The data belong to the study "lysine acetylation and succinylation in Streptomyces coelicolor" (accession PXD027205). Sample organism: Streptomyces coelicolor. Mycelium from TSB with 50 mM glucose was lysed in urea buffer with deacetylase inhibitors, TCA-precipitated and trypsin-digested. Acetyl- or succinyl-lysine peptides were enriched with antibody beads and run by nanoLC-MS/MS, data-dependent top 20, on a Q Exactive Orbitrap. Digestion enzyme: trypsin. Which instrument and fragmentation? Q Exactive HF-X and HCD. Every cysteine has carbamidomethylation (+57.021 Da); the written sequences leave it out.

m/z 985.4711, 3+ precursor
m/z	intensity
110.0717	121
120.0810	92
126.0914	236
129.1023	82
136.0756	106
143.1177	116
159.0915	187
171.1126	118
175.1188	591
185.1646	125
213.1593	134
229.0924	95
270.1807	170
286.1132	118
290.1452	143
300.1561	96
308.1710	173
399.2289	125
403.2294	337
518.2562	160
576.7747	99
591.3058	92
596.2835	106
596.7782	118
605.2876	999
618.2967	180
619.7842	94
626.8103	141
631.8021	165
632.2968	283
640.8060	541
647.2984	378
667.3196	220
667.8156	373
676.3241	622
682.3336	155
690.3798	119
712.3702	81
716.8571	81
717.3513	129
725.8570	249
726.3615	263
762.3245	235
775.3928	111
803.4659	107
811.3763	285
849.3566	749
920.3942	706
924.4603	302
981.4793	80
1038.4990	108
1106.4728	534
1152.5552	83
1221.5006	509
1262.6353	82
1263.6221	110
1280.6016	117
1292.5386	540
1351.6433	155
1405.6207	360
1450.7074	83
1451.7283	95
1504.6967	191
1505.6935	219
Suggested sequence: K[Acetyl]HCTLELGGNGAAVVLADWASDEDLDR
Probability: 98%
PTMs: acetylation on K1 | Calculated monoisotopic mass: 2953.3876 Da | Mass error: +1.3 ppm | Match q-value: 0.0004 | Protein: Aldehyde dehydrogenase (SCO5679, Q9KYT6) | Species: Streptomyces coelicolor | Precursor neutral mass: 2953.391 Da | Order not shown by the fragments: K1-H2, C3-L5
Annotated peaks:
| m/z | ion |
|---|---|
| 605.2876 | b11(2+) |
| 849.3566 | y7 |
| 920.3942 | y8 |
| 676.3241 | b13(2+) |
| 175.1188 | y1 |
| 640.8060 | b12(2+) |
| 1292.5386 | y11 |
| 1106.4728 | y9 |
| 1221.5006 | y10 |
| 647.2984 | y5 |
| 667.8156 | b13-NH3(2+) |
| 1405.6207 | y12 |
| 403.2294 | y3 |
| 924.4603 | b7 |
| 811.3763 | b6 |
| 632.2968 | b12-NH3(2+) |
| 726.3615 | b14(2+) M+1 |
| 725.8570 | b14(2+) |
| 126.0914 | K(ac)-NH3 immonium |
| 762.3245 | y6 |
| 667.3196 | b13-H2O(2+) |
| 1505.6935 | y13 M+1 |
| 1504.6967 | y13 |
| 159.0915 | W immonium |
| 308.1710 | b2 |
| 270.1807 | int. AVV |
| 631.8021 | b12-H2O(2+) |
| 518.2562 | y4 |
| 1351.6433 | b13 |
| 682.3336 | b5 |
| 290.1452 | y2 |
| 213.1593 | int. VL |
| 717.3513 | b14-NH3(2+) |
| 185.1646 | int. VL-CO |
| 110.0717 | H immonium |
| 596.7782 | b11-NH3(2+) |
| 286.1132 | int. GGNG |
| 171.1126 | int. LG |
| 1280.6016 | b12 |
| 143.1177 | a1 |
| 775.3928 | b15(2+) |
| 1038.4990 | b9 |
| 596.2835 | b11-H2O(2+) |
| 576.7747 | b10(2+) |
| 300.1561 | int. ELG |
| 229.0924 | int. GGN |
| 1450.7074 | b14 |
| 1152.5552 | b10 |
| 716.8571 | b14-H2O(2+) |
| 981.4793 | b8 |